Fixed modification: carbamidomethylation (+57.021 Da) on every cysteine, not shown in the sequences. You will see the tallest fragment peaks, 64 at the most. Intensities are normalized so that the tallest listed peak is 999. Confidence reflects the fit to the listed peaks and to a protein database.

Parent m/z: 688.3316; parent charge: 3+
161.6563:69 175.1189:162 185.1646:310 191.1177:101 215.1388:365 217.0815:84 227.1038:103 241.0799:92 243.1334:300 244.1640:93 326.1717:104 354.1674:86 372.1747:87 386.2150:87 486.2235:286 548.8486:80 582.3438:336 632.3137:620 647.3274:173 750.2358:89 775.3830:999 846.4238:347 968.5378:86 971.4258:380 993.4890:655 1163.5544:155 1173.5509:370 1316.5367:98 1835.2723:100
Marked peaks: 386.2150: y3, 647.3274: y5, 775.3830: y7, 846.4238: y8, 993.4890: y9, 243.1334: b2, 372.1747: b3, 971.4258: b9, 354.1674: b3-H2O, 215.1388: a2
Leading candidate: IEEELGDNAVFAGANFRNP [0.90]
Precursor mass error: -1.3 ppm
Share of listed intensity explained: 51%
Precursor neutral mass: 2061.973 Da
Stretches of unproven order: I1-E2, E4-A9, G13-A14, N15-F16, R17-P19

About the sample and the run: The sample was obtained from Trichoplax sp. H2. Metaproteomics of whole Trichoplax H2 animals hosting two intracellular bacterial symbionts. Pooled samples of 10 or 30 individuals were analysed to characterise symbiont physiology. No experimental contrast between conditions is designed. Experimental condition: material: whole animals. The digestion used trypsin. Spectra from Q Exactive, fragmentation method HCD.